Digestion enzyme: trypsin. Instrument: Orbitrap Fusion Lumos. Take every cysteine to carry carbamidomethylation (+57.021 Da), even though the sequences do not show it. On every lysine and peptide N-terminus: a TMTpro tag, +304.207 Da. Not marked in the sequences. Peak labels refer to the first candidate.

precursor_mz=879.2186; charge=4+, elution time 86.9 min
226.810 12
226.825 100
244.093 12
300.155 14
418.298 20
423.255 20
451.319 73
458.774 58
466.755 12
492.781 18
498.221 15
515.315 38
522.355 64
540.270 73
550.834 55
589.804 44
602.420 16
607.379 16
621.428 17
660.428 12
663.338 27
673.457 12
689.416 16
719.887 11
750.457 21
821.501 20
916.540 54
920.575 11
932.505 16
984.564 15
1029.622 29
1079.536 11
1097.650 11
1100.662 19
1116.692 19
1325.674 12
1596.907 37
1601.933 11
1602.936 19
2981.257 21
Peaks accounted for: 244.093 int(GAD) | 300.155 int(LEG) | 451.319 y1 | 522.355 y2 | 621.428 y3 | 689.416 b4 | 750.457 y4 | 821.501 y5 | 920.575 y6 | 932.505 b7 | 1079.536 b8 | 1116.692 y8 | 1325.674 b10
Proposed peptide: AALEGADM(ox)VFIAAGMGGGTGTGAAPVVAEVAK
Confidence in the match: 0.90
Lower-ranked matches: n/a
Mods: oxidation on M8
Calculated monoisotopic mass: 3512.8504 Da
Precursor error: -1.5 ppm
Intensity explained: 28%
Bonds covered: 11 of 31
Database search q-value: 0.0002